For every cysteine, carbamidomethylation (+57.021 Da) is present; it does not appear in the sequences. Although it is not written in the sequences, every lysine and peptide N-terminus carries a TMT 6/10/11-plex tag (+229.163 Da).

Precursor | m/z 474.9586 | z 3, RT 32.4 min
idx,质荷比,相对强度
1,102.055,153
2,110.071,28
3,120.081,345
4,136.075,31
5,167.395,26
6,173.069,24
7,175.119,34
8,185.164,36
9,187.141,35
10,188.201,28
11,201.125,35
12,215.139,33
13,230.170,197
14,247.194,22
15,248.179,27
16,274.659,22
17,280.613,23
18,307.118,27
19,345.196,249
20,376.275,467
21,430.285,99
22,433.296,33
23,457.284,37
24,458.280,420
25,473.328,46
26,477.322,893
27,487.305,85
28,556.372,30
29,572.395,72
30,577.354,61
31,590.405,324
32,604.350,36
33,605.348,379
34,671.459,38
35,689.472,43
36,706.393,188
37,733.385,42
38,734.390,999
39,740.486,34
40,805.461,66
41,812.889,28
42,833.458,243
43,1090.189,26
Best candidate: DIFEVLTK 99%
Theoretical neutral mass: 1421.8536 Da
Precursor mass error: +0.3 ppm
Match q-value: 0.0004
Protein: Myotubularin (MTM1, A0A8V0YDK9)
Position in protein: 144-151
Taxon: Gallus gallus
Residues whose order the peaks leave open: none
Fragment ions: 102.055: imm E; 120.081: imm F; 215.139: int. LT; 230.170: whole tag; 345.196: b1; 376.275: y1; 430.285: a2; 458.280: b2; 477.322: y2; 572.395: y3-H2O; 577.354: a3; 590.405: y3; 605.348: b3; 671.459: y4-H2O; 689.472: y4; 706.393: a4; 734.390: b4; 805.461: a5; 833.458: b5

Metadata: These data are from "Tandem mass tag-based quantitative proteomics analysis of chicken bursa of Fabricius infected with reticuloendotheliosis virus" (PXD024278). The biological source of the sample is Gallus gallus. Conditions of this sample: strain: specific-pathogen-free chicken; material: bursa of Fabricius; fraction: 5. The protease used was trypsin. Spectra were acquired by HCD fragmentation; the instrument was Q Exactive Plus.